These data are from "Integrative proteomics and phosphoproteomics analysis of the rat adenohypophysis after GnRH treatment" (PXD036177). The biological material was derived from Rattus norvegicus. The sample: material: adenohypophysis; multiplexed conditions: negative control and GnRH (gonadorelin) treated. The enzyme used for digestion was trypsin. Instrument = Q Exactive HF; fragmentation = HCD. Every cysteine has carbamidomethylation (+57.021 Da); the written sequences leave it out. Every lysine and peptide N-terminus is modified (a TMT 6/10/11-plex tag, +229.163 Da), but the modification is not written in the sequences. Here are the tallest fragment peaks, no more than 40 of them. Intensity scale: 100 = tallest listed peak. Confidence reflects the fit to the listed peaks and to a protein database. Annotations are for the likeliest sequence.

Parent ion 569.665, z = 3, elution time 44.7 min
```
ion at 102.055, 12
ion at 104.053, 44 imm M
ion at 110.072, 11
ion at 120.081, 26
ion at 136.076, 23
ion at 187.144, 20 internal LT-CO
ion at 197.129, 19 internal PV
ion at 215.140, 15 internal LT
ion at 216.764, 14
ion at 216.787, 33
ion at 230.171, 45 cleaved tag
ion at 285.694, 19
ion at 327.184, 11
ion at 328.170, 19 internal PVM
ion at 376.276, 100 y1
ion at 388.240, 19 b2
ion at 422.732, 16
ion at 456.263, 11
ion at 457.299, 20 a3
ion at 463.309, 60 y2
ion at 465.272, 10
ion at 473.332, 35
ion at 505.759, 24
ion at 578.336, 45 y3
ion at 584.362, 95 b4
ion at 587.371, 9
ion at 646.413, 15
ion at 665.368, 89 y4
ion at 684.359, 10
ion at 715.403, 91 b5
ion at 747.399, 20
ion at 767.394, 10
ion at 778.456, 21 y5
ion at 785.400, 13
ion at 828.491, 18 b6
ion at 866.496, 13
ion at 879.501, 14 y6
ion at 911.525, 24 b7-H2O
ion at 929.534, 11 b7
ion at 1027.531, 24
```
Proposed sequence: SAPVMLTLSDSK
Estimated confidence: firm, 99%
Modified residues: only the fixed ones; Molecular formula: C69[13C]8H133N15[15N]2O23S; Theoretical neutral mass: 1705.9690 Da; Bond coverage: 9 of 11; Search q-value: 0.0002; Protein: Retinoblastoma-binding protein 5 (Rbbp5, A6IC52); Taxon: Rattus norvegicus; Neutral mass: 1705.973 Da